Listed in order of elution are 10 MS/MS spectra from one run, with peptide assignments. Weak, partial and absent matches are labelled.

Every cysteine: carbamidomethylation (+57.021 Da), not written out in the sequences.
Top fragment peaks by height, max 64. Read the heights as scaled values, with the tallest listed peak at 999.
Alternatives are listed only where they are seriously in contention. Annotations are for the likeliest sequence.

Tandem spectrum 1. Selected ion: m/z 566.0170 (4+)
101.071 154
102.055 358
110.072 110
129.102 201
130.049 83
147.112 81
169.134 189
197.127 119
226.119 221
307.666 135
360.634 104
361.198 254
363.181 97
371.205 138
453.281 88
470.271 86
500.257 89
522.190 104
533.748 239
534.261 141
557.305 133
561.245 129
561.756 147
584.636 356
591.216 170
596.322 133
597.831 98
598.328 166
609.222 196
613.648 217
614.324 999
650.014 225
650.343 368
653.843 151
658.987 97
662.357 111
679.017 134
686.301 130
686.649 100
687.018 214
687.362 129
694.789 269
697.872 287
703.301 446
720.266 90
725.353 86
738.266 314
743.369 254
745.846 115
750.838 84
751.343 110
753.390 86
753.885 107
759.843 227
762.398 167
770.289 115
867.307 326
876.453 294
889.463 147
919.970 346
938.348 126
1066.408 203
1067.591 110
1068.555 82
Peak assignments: 147.112: y1 | 371.205: y3 | 470.271: y4 | 557.305: y5 | 614.324: y6 | 307.666: y6 2+ | 743.369: y7 | 598.328: y11 2+ | 662.357: y12 2+ | 697.872: y13 2+ | 762.398: y14 2+ | 522.190: b5 | 609.222: b6 | 738.266: b7 | 867.307: b8 | 938.348: b9 | 1066.408: b10 | 703.301: b13 2+ | 759.843: b14 2+ | 129.102: y1-H2O | 596.322: y6-H2O | 725.353: y7-H2O | 363.181: y7-H2O 2+ | 653.843: y12-NH3 2+ | 753.390: y14-H2O 2+ | 753.885: y14-NH3 2+ | 591.216: b6-H2O | 720.266: b7-H2O | 360.634: b7-H2O 2+ | 694.789: b13-NH3 2+ | 750.838: b14-H2O 2+ | 751.343: b14-NH3 2+ | 561.756: prec-NH3 4+ | 453.281: KPNL internal | 101.071: Q immonium | 102.055: E immonium | 110.072: H immonium
Likeliest peptide: [-17.0265]-QEHSGSEEAQKPNLEGSVSHK
Estimated confidence: 99%

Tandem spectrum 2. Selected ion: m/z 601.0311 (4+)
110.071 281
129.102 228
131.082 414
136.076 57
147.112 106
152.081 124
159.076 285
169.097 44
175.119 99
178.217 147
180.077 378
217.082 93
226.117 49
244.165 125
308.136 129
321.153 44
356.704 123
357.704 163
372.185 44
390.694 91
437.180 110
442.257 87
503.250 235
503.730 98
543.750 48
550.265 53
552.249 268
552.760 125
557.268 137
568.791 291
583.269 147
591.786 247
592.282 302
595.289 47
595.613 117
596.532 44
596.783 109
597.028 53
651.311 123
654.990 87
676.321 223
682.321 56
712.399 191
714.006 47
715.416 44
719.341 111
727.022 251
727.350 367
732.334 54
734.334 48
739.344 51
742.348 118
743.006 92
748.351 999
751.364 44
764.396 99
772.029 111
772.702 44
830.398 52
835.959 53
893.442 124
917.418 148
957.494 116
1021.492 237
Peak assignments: 147.112: y1 | 244.165: y2 | 893.442: b15 2+ | 129.102: y1-H2O | 591.786: b10-NH3 2+ | 217.082: a2 | 596.532: prec-H2O 4+ | 596.783: prec-NH3 4+ | 592.282: b10-NH3 2+ isotope | 597.028: prec-NH3 4+ isotope
Likeliest peptide: DELEKNENLNDDKLDEENPK
Estimated confidence: 60%
Next best: none of these (40%)

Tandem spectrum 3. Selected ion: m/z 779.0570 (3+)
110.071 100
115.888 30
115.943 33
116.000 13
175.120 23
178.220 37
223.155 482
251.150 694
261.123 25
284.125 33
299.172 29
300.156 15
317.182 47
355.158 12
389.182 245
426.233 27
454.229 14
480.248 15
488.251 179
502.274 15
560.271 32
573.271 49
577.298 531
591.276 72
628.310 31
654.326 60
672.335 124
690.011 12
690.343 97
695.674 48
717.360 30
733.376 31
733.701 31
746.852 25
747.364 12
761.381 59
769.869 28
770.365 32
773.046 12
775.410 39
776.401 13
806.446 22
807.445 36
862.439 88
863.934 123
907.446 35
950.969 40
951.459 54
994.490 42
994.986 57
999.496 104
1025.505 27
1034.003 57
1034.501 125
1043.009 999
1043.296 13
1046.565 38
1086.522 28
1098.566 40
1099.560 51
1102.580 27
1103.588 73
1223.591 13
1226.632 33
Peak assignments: 175.120: y1 | 502.274: y5 | 775.410: y8 | 862.439: y9 | 999.496: y10 | 1098.566: y11 | 1226.632: y12 | 863.934: y16 2+ | 907.446: y17 2+ | 950.969: y18 2+ | 994.490: y19 2+ | 1043.009: y20 2+ | 695.674: y20 3+ | 1099.560: y21 2+ | 733.376: y21 3+ | 251.150: b2 | 1034.003: y20-H2O 2+ | 1034.501: y20-NH3 2+ | 223.155: a2 | 773.046: prec-H2O 3+ | 110.071: H immonium | 733.701: y21 3+ isotope | 776.401: y8 isotope | 951.459: y18 2+ isotope | 994.986: y19 2+ isotope
Likeliest peptide: HLPSSSPFQQQVHSSSVNAAAR
Estimated confidence: 99%

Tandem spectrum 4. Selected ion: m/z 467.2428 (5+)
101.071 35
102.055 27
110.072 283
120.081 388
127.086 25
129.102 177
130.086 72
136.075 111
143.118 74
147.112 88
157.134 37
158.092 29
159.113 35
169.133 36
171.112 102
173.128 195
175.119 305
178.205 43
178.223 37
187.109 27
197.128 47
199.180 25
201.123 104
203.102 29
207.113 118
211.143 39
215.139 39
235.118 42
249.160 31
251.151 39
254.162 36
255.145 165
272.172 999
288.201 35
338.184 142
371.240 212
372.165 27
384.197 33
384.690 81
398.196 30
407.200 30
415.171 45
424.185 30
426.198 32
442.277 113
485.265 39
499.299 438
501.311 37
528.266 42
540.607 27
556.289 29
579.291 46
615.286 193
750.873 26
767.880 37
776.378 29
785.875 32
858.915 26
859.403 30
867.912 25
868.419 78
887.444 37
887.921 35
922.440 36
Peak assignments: 175.119: y1 | 272.172: y2 | 371.240: y3 | 442.277: y4 | 499.299: y5 | 201.123: b2 | 338.184: b3 | 615.286: b5 | 407.200: b7 2+ | 867.912: b15 2+ | 158.092: y1-NH3 | 254.162: y2-H2O | 255.145: y2-NH3 | 398.196: b7-H2O 2+ | 858.915: b15-H2O 2+ | 859.403: b15-NH3 2+ | 173.128: a2 | 143.118: AV-CO internal | 159.113: SV-CO internal | 169.133: VP-CO internal | 171.112: AV internal | 187.109: SV internal | 197.128: VP internal | 372.165: HFS internal | 415.171: HYN internal | 110.072: H immonium | 120.081: F immonium | 136.075: Y immonium
Likeliest peptide: TVHYNPTSTKHFSFSVGAVPR
Estimated confidence: 99%

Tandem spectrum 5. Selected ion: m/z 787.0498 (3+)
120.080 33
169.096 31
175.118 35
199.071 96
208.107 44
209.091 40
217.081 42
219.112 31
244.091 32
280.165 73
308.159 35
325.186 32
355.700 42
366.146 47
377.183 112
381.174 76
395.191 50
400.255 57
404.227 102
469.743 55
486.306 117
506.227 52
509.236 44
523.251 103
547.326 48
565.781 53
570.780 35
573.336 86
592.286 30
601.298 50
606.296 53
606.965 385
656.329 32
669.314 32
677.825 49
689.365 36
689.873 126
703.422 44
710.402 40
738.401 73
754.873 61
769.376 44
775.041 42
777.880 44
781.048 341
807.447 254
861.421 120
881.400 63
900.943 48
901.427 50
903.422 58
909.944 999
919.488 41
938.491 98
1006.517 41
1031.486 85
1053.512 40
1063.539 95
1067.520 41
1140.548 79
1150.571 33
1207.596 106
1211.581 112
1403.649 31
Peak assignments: 175.118: y1 | 486.306: y4 | 573.336: y5 | 710.402: y6 | 355.700: y6 2+ | 807.447: y7 | 404.227: y7 2+ | 938.491: y8 | 469.743: y8 2+ | 1053.512: y9 | 1140.548: y10 | 570.780: y10 2+ | 1211.581: y11 | 606.296: y11 2+ | 861.421: y16 2+ | 909.944: y17 2+ | 1067.520: y20 2+ | 325.186: b3 | 900.943: y17-H2O 2+ | 901.427: y17-NH3 2+ | 208.107: b2-H2O | 209.091: b2-NH3 | 308.159: b3-NH3 | 395.191: b4-NH3 | 523.251: b5-H2O | 903.422: b9-H2O | 1031.486: b10-H2O | 1403.649: b14-H2O | 781.048: prec-H2O 3+ | 169.096: PA internal | 199.071: SE-H2O internal | 217.081: SE internal | 244.091: DQ internal | 381.174: PPAD internal | 509.236: PPADQ internal
Likeliest peptide: QPVSEPPADQVASDMPHSPTLR
Estimated confidence: 99%

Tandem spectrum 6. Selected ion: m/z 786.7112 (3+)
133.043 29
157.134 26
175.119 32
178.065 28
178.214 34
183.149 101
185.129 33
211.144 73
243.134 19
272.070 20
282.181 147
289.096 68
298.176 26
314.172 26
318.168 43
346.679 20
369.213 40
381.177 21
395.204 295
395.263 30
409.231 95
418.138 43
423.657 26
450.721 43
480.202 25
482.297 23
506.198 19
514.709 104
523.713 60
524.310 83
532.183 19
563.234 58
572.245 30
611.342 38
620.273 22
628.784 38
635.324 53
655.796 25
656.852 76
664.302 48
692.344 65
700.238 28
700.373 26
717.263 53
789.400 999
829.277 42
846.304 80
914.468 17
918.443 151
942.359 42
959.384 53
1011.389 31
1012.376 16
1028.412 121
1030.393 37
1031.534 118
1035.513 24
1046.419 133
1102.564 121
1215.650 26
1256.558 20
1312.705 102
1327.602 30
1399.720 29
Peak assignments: 175.119: y1 | 409.231: y3 | 635.324: y5 | 318.168: y5 2+ | 692.344: y6 | 346.679: y6 2+ | 789.400: y7 | 395.204: y7 2+ | 918.443: y8 | 1031.534: y9 | 1102.564: y10 | 1215.650: y11 | 1312.705: y12 | 656.852: y12 2+ | 1399.720: y13 | 700.373: y13 2+ | 1035.513: y19 2+ | 289.096: b2 | 418.138: b3 | 532.183: b4 | 717.263: b6 | 846.304: b7 | 959.384: b8 | 1046.419: b9 | 1256.558: b11 | 1327.602: b12 | 450.721: y8-H2O 2+ | 272.070: b2-NH3 | 700.238: b6-NH3 | 829.277: b7-NH3 | 942.359: b8-NH3 | 1028.412: b9-H2O | 133.043: a1 | 157.134: IA-CO internal | 183.149: PI-CO internal | 185.129: IA internal | 211.144: PI internal | 243.134: EL internal | 282.181: PIA internal | 298.176: LSP internal | 314.172: ALE internal | 369.213: SPIA internal | 381.177: EPGP internal | 395.263: PIAL internal | 524.310: PIALE internal
Likeliest peptide: CQENGQELSPIALEPGPEPHR
Estimated confidence: 99%

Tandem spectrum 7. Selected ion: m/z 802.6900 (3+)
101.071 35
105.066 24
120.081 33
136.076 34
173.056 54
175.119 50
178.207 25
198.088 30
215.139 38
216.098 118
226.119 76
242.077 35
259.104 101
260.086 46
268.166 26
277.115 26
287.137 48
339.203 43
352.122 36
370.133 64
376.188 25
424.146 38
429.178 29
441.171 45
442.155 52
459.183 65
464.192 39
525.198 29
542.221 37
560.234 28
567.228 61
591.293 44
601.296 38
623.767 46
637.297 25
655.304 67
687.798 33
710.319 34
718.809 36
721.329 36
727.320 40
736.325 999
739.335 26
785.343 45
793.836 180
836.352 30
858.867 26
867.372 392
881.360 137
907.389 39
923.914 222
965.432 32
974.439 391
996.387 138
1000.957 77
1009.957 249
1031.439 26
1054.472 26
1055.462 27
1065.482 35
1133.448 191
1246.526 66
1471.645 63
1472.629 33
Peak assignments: 175.119: y1 | 464.192: y3 | 881.360: y7 | 996.387: y8 | 1133.448: y9 | 567.228: y9 2+ | 1246.526: y10 | 623.767: y10 2+ | 687.798: y11 2+ | 1471.645: y12 | 736.325: y12 2+ | 793.836: y13 2+ | 867.372: y14 2+ | 923.914: y15 2+ | 974.439: y16 2+ | 1009.957: y17 2+ | 173.056: b2 | 260.086: b3 | 459.183: b5 | 560.234: b6 | 287.137: y2-NH3 | 727.320: y12-H2O 2+ | 858.867: y14-NH3 2+ | 965.432: y16-H2O 2+ | 1000.957: y17-H2O 2+ | 1065.482: y18-NH3 2+ | 242.077: b3-H2O | 370.133: b4-H2O | 442.155: b5-NH3 | 542.221: b6-H2O | 655.304: b7-H2O | 198.088: SQ-H2O internal | 215.139: TL internal | 216.098: SQ internal | 226.119: PQ internal | 339.203: PQL internal | 376.188: LFD internal | 591.293: PQLHD internal | 101.071: Q immonium | 120.081: F immonium | 1472.629: y12 isotope
Likeliest peptide: GDSQATLFDPQLHDGSCICER
Estimated confidence: 99%

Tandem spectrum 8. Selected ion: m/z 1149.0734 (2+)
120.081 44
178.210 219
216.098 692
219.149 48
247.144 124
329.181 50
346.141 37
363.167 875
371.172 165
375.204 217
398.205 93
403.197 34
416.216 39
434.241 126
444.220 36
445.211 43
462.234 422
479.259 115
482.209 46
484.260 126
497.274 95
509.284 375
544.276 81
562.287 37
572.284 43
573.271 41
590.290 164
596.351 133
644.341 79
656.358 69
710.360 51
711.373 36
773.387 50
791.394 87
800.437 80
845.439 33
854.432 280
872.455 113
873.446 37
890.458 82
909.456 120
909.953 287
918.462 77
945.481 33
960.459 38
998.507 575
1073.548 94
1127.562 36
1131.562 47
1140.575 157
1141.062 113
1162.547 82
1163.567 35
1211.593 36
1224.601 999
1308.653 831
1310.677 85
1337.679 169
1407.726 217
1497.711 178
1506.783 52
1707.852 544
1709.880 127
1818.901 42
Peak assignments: 509.284: y5 | 656.358: y6 | 998.507: y10 | 1127.562: y11 | 1224.601: y12 | 1337.679: y13 | 1497.711: y14 | 1707.852: y16 | 854.432: y16 2+ | 918.462: y17 2+ | 216.098: b2 | 363.167: b3 | 462.234: b4 | 590.290: b5 | 800.437: b7 | 960.459: b8 | 1073.548: b9 | 1818.901: y17-NH3 | 909.456: y17-H2O 2+ | 909.953: y17-NH3 2+ | 346.141: b3-NH3 | 444.220: b4-H2O | 445.211: b4-NH3 | 572.284: b5-H2O | 573.271: b5-NH3 | 434.241: a4 | 1140.575: prec-NH3 2+ | 219.149: FV-CO internal | 247.144: FV internal | 371.172: PIC internal | 375.204: QFV internal | 484.260: PICL internal | 710.360: PICLPE internal | 120.081: F immonium | 711.373: PICLPE internal isotope | 1141.062: prec-NH3 2+ isotope
Likeliest peptide: SQFVQPICLPEPGSTFPAGHK
Estimated confidence: 99%

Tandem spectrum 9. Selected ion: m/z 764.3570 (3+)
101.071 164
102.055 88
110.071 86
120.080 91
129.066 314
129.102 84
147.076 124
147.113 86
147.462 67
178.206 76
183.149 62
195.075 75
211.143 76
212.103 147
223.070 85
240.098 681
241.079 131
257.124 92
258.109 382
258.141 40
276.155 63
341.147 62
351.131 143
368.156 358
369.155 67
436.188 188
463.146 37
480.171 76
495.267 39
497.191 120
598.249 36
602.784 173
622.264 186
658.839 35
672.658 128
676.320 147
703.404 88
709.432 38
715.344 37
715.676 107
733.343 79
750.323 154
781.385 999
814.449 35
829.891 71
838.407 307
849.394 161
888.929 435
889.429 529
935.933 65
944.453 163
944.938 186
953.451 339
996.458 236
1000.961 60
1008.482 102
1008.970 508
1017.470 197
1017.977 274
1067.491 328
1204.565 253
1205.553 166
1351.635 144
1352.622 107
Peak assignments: 147.113: y1 | 276.155: y2 | 436.188: y3 | 622.264: y4 | 750.323: y5 | 849.394: y6 | 996.458: y7 | 1067.491: y8 | 1204.565: y9 | 602.784: y9 2+ | 1351.635: y10 | 676.320: y10 2+ | 781.385: y12 2+ | 838.407: y13 2+ | 888.929: y14 2+ | 953.451: y15 2+ | 1017.470: y16 2+ | 258.109: b2 | 129.102: y1-H2O | 258.141: y2-H2O | 829.891: y13-NH3 2+ | 944.453: y15-H2O 2+ | 944.938: y15-NH3 2+ | 1008.970: y16-NH3 2+ | 240.098: b2-H2O | 241.079: b2-NH3 | 368.156: b3-H2O | 598.249: b5-H2O | 102.055: a1 | 183.149: PL-CO internal | 211.143: PL internal | 212.103: NP internal | 257.124: QQ internal | 495.267: PLFH internal | 101.071: Q immonium | 110.071: H immonium | 120.080: F immonium | 369.155: b3-H2O isotope | 889.429: y14 2+ isotope | 1017.977: y16 2+ isotope | 1205.553: y9 isotope | 1352.622: y10 isotope
Likeliest peptide: EQQETNPLFHAFVQWCEK
Estimated confidence: 99%

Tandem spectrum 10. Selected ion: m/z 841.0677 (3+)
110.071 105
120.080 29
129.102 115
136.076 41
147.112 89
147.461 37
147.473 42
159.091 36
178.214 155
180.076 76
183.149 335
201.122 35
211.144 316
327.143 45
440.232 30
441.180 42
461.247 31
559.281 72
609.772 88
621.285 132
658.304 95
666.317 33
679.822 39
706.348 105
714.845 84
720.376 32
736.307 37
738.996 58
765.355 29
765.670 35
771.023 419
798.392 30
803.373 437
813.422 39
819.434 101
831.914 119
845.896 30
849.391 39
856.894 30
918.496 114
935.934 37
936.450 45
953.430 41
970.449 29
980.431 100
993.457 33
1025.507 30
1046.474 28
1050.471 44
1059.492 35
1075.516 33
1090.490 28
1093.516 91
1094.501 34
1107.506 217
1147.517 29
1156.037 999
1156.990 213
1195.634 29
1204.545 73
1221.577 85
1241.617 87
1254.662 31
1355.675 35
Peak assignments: 147.112: y1 | 461.247: y3 | 621.285: y4 | 736.307: y5 | 849.391: y6 | 980.431: y7 | 1093.516: y8 | 1221.577: y9 | 679.822: y10 2+ | 935.934: y15 2+ | 993.457: y16 2+ | 1107.506: y18 2+ | 1156.037: y19 2+ | 771.023: y19 3+ | 1204.545: y20 2+ | 803.373: y20 3+ | 211.144: b2 | 1050.471: b10 | 714.845: b13 2+ | 129.102: y1-H2O | 1075.516: y8-H2O | 798.392: y13-H2O 2+ | 1147.517: y19-NH3 2+ | 183.149: a2 | 441.180: PPMD internal | 110.071: H immonium | 159.091: W immonium | 936.450: y15 2+ isotope | 1094.501: y8 isotope
Likeliest peptide: LPPPMDCPAALHQLMLDCWQK
Estimated confidence: 99%

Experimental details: Experimental condition: run type: standard; material: synthetic tryptic peptide pool. The spectra come from Orbitrap Fusion ETD, and fragmentation was by HCD. The peptides are synthetic standards.